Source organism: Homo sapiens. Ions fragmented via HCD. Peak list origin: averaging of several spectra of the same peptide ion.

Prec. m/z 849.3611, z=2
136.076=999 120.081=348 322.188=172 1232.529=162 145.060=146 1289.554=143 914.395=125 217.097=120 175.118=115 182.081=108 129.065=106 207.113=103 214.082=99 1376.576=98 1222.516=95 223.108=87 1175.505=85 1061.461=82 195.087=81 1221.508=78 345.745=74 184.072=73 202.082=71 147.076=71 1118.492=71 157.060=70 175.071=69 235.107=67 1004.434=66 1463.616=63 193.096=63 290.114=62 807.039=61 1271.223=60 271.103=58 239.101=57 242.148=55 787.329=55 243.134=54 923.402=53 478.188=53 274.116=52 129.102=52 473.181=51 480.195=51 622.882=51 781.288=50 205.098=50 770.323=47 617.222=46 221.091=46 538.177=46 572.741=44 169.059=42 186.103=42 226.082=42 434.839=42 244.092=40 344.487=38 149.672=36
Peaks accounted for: 120.081 imm(F); 136.076 imm(Y); 145.060 SG internal; 147.076 SS-CO internal; 157.060 SS-H2O internal; 175.071 SS internal; 182.081 y1; 184.072 SGG-H2O internal; 202.082 SGG internal; 207.113 a2; 217.097 b2-H2O; 221.091 y2-H2O; 235.107 b2; 239.101 y2; 1004.434 y10; 1061.461 y11; 1118.492 y12; 1175.505 y13; 1232.529 y14; 1289.554 y15; 1376.576 y16; 1463.616 y17
Possible peptides:
#1 FSSSGGGGGGGRFSSSSGY (99%)
Molecular formula: C70H100N22O28; Calculated mass: 1696.7077 Da; Explained intensity: 56%; Protein's organism: Homo sapiens; Order taken from the database: F1-S2, G10-S17